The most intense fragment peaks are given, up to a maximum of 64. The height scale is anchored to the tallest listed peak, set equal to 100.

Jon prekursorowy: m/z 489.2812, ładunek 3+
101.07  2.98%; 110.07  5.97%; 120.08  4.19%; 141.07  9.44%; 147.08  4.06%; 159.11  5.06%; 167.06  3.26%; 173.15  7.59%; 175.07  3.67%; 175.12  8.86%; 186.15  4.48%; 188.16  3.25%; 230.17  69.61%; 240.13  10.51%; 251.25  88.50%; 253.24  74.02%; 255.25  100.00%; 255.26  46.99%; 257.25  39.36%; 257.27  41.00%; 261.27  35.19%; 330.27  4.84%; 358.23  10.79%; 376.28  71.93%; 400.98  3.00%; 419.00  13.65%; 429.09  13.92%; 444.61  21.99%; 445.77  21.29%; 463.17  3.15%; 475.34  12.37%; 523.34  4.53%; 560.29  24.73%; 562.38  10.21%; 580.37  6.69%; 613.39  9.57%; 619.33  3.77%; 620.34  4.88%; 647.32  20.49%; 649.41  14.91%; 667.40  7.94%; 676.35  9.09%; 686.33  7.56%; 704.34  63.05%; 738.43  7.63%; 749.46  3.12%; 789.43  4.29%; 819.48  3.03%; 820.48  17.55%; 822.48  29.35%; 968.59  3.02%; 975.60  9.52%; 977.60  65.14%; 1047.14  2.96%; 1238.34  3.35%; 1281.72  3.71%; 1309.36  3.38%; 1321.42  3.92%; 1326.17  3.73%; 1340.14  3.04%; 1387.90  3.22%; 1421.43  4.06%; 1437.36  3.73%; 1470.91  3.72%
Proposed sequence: [TMT6plex]-QSDSGISSVK[TMT6plex]
P(correct): 0.99
Modifications: a TMT 6/10/11-plex tag on the N-terminus and a TMT 6/10/11-plex tag on K10 | Theoretical neutral mass: 1464.8190 Da | Matched intensity: 29% | Backbone bonds with an ion: 8 of 9 | Order not fixed by the main ion series: S2-D3
Peak assignments: 376.28 -> y_1 +K[TMT6plex], 475.34 -> y_2 +V, 562.38 -> y_3 +S, 649.41 -> y_4 +S, 358.23 -> b_1 +[TMT6plex]-Q, 560.29 -> b_3 +SD, 647.32 -> b_4 +S, 704.34 -> b_5 +G, 686.33 -> b_5-H2O, 619.33 -> a_4, 676.35 -> a_5, 101.07 -> imm Q, 230.17 -> cleaved tag

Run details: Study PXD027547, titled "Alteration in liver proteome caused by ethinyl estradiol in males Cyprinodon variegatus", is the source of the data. Taxon: Cyprinodon variegatus. Sample conditions: run type: fraction series; material: liver; sex: male; TMT mix: 5 ethinyl estradiol 100 ng/L pools and 5 solvent control (DMSO) pools; time: 7 days exposure. The peptides result from digestion with trypsin. Acquired on LTQ Orbitrap Elite.